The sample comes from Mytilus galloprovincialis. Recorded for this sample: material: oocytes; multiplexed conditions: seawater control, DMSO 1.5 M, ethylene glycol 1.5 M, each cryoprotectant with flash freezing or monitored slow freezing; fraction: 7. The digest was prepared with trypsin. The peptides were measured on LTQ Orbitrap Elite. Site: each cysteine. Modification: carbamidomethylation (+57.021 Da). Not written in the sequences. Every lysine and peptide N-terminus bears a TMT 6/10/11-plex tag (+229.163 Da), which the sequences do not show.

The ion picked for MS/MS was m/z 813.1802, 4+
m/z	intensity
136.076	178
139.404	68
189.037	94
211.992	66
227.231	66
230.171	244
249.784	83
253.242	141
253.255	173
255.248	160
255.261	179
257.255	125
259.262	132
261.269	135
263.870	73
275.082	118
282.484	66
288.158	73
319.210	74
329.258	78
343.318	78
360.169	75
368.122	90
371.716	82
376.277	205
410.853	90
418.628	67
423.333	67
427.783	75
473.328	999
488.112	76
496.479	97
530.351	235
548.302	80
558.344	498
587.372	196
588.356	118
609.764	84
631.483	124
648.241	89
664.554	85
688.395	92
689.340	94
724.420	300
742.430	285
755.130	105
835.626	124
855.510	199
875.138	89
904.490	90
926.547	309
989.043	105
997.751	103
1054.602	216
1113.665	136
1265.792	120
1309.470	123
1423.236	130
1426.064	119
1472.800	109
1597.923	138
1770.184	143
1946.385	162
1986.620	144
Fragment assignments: 136.076: imm. Y | 230.171: whole tag | 275.082: internal-CGG | 376.277: y1 | 473.328: y2 | 530.351: a4 | 558.344: b4 | 588.356: y3 | 724.420: b6-18 | 742.430: b6 | 855.510: b7 | 904.490: y6 | 926.547: b8 | 1054.602: b10
Call: AGSIPSLAAGVVCGGLMGVGAYQTSQDPK [highly likely]
Chemical formula: C135[13C]8H235N35[15N]2O44S2
Matched intensity: 43%
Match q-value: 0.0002
Protein: Uncharacterized protein (MGAL_10B010510, A0A8B6D0Z9)
Taxon: Mytilus galloprovincialis
Residues whose order the peaks leave open: A1-I4, P5-S6, A9-G10, V11-Q23, T24-Q26